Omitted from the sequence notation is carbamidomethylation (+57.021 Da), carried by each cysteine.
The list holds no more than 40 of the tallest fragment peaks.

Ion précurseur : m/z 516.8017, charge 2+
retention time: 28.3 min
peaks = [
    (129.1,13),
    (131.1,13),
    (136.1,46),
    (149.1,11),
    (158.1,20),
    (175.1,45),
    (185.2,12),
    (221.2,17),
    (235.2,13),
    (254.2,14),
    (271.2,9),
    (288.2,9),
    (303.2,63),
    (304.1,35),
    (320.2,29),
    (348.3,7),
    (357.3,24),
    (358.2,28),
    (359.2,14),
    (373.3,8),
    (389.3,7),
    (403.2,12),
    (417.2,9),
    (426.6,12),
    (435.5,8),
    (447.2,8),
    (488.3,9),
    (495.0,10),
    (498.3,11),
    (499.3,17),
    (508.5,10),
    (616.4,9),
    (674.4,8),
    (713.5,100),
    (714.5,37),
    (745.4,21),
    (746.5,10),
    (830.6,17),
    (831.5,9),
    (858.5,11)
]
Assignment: RFLAQELR
Reliability: confident
Modified residues: none
Elemental formula: C46H77N15O12
Theoretical neutral mass: 1031.5876 Da
Share of listed intensity explained: 24%
Backbone bonds with an ion: 3 of 7
From protein: Zeta toxin domain-containing protein (Tb11.01.4500, Q382R5)
Species: Trypanosoma brucei
Observed mass: 1031.589 Da
Peak annotations: a1 = 129.1; y1-NH3 = 158.1; y1 = 175.1; y2-NH3 = 271.2; y2 = 288.2; b6(2+) = 373.3; a3 = 389.3; y3 or b3 = 417.2; b4 = 488.3; y5 or b5 = 616.4; b6 = 745.4; b6 M+1 = 746.5; b7 = 858.5

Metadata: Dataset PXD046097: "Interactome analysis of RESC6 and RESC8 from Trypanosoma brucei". The material is from Trypanosoma brucei. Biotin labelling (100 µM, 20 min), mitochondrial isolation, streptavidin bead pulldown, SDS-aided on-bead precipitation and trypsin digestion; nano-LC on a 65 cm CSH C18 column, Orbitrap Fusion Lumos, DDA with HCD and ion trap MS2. Experimental condition: strain: procyclic form 29-13; material: mitochondrial extract; extract: streptavidin pulldown of biotinylated proteins; genotype: RESC6-TurboID, RESC14 RNAi. Digestion was done with trypsin. Note that the data were acquired on Orbitrap Fusion Lumos with HCD fragmentation. Fragments were measured at unit resolution, so match them within 0.5 m/z.